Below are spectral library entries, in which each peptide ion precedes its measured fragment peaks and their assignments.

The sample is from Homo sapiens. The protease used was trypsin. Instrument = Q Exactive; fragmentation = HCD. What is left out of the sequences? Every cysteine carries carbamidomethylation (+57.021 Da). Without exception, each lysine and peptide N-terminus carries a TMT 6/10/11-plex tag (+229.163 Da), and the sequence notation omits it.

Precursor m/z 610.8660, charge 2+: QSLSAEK
230.170: 9999 (tag ion); 355.070: 7769; 285.009: 4768;
299.062: 4476; 239.095: 3630; 1063.599: 3569;
1066.610: 2978; 858.407: 2780; 376.275: 2272 (y1);
358.229: 2221 (b1); 248.181: 1902; 929.443: 1708;
330.234: 1649 (a1); 863.499: 1487 (y6); 1062.592: 1432;
672.340: 1390; 418.996: 1382; 445.262: 1353 (b2);
991.563: 1284; 167.055: 1277; 317.203: 1245;
663.387: 1214 (y4); 543.299: 1199; 286.009: 767;
558.345: 716 (b3); 303.021: 639; 576.356: 632 (y3);
343.254: 618; 845.452: 604 (b6); 645.378: 587 (b4);
373.081: 568; 901.445: 520; 505.316: 496 (y2);
456.338: 494; 601.862: 472 (p-H2O(2+)); 230.181: 461;
175.119: 444; 173.150: 439; 419.994: 427;
776.472: 417 (y5); 697.225: 416; 169.133: 398;
225.042: 397; 133.043: 394; 268.978: 392;
692.415: 390; 720.924: 385; 843.111: 381;
458.865: 377; 175.156: 368; 707.229: 359;
991.185: 358; 186.154: 356; 193.082: 335;
247.196: 330; 221.085: 327; 382.938: 315;
497.183: 315; 187.108: 298; 188.160: 291;
305.633: 277; 325.211: 273; 220.135: 271;
301.208: 270; 329.679: 260; 281.202: 258;
157.061: 250; 263.191: 249; 149.045: 237;
141.168: 236; 153.065: 227; 177.227: 226;
161.308: 212; 165.170: 203
Probability correct: 0.99

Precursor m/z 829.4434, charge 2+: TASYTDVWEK
230.170: 9999 (tag ion); 868.425: 7118 (b6); 376.276: 5624 (y1);
967.491: 2890 (b7); 691.398: 2807 (y3); 248.181: 2697;
331.218: 2563 (b1); 790.469: 2186 (y4); 505.319: 1933 (y2);
489.288: 1828 (b3); 402.255: 1628 (b2); 652.351: 1252 (b4);
301.114: 1157; 1500.755: 1128; 1499.753: 1002;
1502.772: 871; 173.149: 639; 1006.542: 623 (y6);
1256.631: 609 (y8); 1153.572: 582 (b8); 1503.753: 558;
624.356: 549 (a4); 1169.609: 547 (y7); 188.160: 545;
905.493: 540 (y5); 303.222: 537 (a1); 176.160: 531;
136.076: 512 (imm(Y)); 1300.622: 467; 820.436: 449 (p-H2O(2+));
186.087: 444; 1697.872: 429; 753.400: 428 (b5);
159.092: 420 (imm(W)); 634.342: 406 (b4-H2O); 1111.948: 394;
284.087: 391; 858.497: 386; 808.577: 366;
593.306: 366; 1311.435: 358; 374.260: 348 (a2);
694.545: 317; 175.119: 306; 506.116: 305;
212.103: 303; 594.805: 297; 461.344: 294;
299.580: 284; 366.965: 280; 489.490: 279;
253.184: 275; 473.328: 268; 302.627: 262;
266.799: 261; 277.140: 258; 229.118: 258;
138.055: 255; 299.171: 247; 213.888: 242;
305.556: 234; 216.229: 234; 221.747: 233;
207.235: 231; 191.544: 229; 205.994: 214;
183.113: 213; 269.073: 212; 198.359: 210;
131.788: 175; 135.325: 166; 137.766: 160;
143.264: 158
Probability correct: 0.99

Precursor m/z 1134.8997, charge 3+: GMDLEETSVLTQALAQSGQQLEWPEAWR
658.332: 9999 (y5); 844.411: 5024 (y6); 528.748: 4113;
775.387: 4055 (b5); 1074.499: 3877 (b8-H2O); 533.260: 3418 (b3);
1191.578: 3320 (b9); 1092.509: 3051 (b8); 904.430: 2942 (b6);
175.119: 2568 (y1); 1304.663: 2428 (b10); 432.236: 2380 (y3);
1173.568: 2331 (b9-H2O); 587.287: 2253; 646.344: 2060 (b4);
537.753: 1996; 1486.711: 1841 (y12); 973.454: 1819 (y7);
1005.478: 1811 (b7); 802.907: 1631; 1399.677: 1629 (y11);
298.140: 1431 (int. PEA); 361.199: 1344 (y2); 1086.538: 1173 (y8);
301.151: 1166 (int. TQA); 452.718: 1087; 230.114: 1085 (int. TQ);
641.305: 1052 (y5-NH3); 1685.807: 1030 (y14); 703.361: 966;
1604.806: 951 (b13); 1615.772: 905 (y13 13C); 227.103: 837 (int. PE);
1405.711: 835 (b11); 1614.769: 824 (y13); 200.103: 815 (int. QA);
494.237: 791; 1214.599: 716 (y9); 273.119: 713 (int. QSG);
1597.750: 712 (y13-NH3); 987.466: 703 (b7-H2O); 1533.769: 700 (b12);
344.173: 682 (y2-NH3); 1387.694: 665 (b11-H2O); 159.092: 647 (imm(W));
1163.584: 616 (a9); 401.178: 599 (int. QSGQ); 414.235: 595 (int. LTQA);
384.151: 577; 503.242: 572; 1717.887: 536 (b14);
215.139: 531 (int. LT); 197.129: 509 (int. LT-H2O); 353.182: 495 (int. QLE-H2O);
456.225: 492; 794.403: 491; 484.219: 490 (int. WPEA);
325.187: 488 (int. LTQ-H2O); 388.197: 484; 1516.760: 471 (b12-H2O 13C);
258.124: 456 (int. AW); 876.436: 444 (a6); 313.187: 442 (int. QAL);
1798.889: 431 (y15); 297.120: 431; 230.170: 424 (tag ion);
240.098: 421; 1515.758: 418 (b12-H2O); 512.209: 405;
1056.491: 403; 1064.515: 401 (a8); 1342.655: 385 (y10);
652.834: 383; 158.093: 373 (y1-NH3); 793.901: 371;
827.385: 371 (y6-NH3); 186.088: 369 (int. GQ); 314.147: 356 (int. GQQ);
625.293: 356; 777.385: 356; 371.193: 355 (int. QLE);
185.129: 355 (int. AL); 1197.585: 355; 747.390: 348 (a5);
343.198: 339 (int. LTQ); 257.125: 330 (int. QQ); 561.278: 327 (y4);
418.233: 327 (b2); 383.168: 326; 242.150: 311 (int. QL);
415.209: 311 (y3-NH3); 195.077: 301; 157.134: 301 (int. AL-CO);
282.109: 300; 515.739: 297; 961.451: 295;
413.182: 278 (int. EWP); 216.098: 276 (int. QS); 287.192: 273 (b1);
1870.947: 269
Probability correct: 0.99

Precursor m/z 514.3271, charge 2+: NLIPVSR
230.170: 9999 (tag ion); 457.297: 8337 (b2); 248.181: 8196;
570.381: 8047 (b3); 175.119: 5208 (y1); 873.527: 4441;
344.213: 3813 (b1); 870.520: 3783; 376.276: 3450;
458.272: 3327 (y4); 441.245: 3152 (y4-NH3); 505.814: 1821 (p-NH3(2+));
505.323: 1805 (p-H2O(2+)); 429.303: 1719 (a2); 245.124: 1708 (y2-NH3);
869.517: 1676; 158.092: 1657 (y1-NH3); 169.133: 1514;
120.081: 1477; 692.920: 1429; 684.441: 1419 (y6);
691.919: 1219; 872.532: 1173; 676.420: 1104;
343.255: 1094; 418.275: 1055; 691.418: 999;
798.482: 995; 344.741: 973; 358.228: 972;
188.160: 958; 197.128: 947; 186.153: 909;
518.813: 900; 173.150: 557; 284.160: 534 (int. PVS);
542.387: 492 (a3); 646.393: 489; 303.179: 474;
262.151: 471 (y2); 316.218: 467 (a1); 432.272: 465;
766.500: 455 (b5); 489.294: 439; 559.342: 431;
159.092: 428; 220.150: 394; 176.159: 388;
340.227: 376; 287.192: 374; 852.503: 364;
247.196: 356; 285.694: 356; 869.387: 355;
222.157: 348; 525.359: 339; 441.302: 338;
440.261: 338 (y4-H2O); 685.354: 325; 365.238: 307;
563.759: 305; 356.212: 305; 573.834: 298;
655.399: 297; 398.241: 295; 738.374: 293;
481.294: 291; 536.305: 288; 315.260: 286;
532.811: 281; 557.672: 279; 190.094: 275;
255.145: 274; 187.084: 272; 1065.622: 271;
421.244: 264; 498.532: 253; 493.038: 251;
477.296: 250; 492.794: 248; 428.713: 244;
330.234: 243; 423.236: 243; 158.136: 240;
343.151: 239; 199.071: 236; 394.591: 231;
461.281: 229; 237.134: 216; 202.119: 215;
155.117: 213; 219.147: 210; 229.166: 206;
157.109: 204 (y1-H2O); 283.140: 190; 124.087: 188;
229.939: 185; 288.199: 185; 133.043: 180;
138.055: 178
Probability correct: 0.85